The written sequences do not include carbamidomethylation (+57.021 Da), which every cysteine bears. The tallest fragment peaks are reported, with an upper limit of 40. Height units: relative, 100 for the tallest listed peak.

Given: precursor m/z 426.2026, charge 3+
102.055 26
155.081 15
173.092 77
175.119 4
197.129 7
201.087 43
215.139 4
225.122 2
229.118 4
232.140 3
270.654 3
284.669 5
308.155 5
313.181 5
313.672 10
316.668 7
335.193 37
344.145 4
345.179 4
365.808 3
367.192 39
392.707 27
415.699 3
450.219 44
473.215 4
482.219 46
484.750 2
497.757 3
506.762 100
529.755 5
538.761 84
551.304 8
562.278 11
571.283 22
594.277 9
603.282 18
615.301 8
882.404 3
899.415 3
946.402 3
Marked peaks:
  102.06 imm(E)
  173.09 a2
  175.12 y1
  201.09 b2
  229.12 LD internal
  232.14 y2
  284.67 y5-64(2+)
  308.16 y5-17(2+)
  316.67 y5(2+)
  335.19 y6-64(2+)
  344.15 LDD internal
  367.19 y6(2+)
  415.70 y7-18(2+)
  450.22 y8-64(2+)
  473.22 y8-18(2+)
  482.22 y8(2+)
  506.76 y9-64(2+)
  529.76 y9-18(2+)
  538.76 y9(2+)
  571.28 y10-64(2+)
  594.28 y10-18(2+)
  603.28 y10(2+)
  615.30 y5-17
  946.40 y8-17
Proposed peptide: AELDDTPM(ox)RGR
Est. probability: 99%
Mods: oxidation on M8
Chemical formula: C50H85N17O20S
Theoretical neutral mass: 1275.5877 Da
Error: -1.4 ppm
Bonds covered: 7 of 10
Protein match: Splicing factor, proline- and glutamine-rich (SFPQ, P23246)
Location: 350-360
Protein's organism: Homo sapiens
Observed mass: 1275.586 Da

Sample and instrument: Taxonomy: Homo sapiens. Digestion enzyme: trypsin. Fragmentation was carried out by HCD.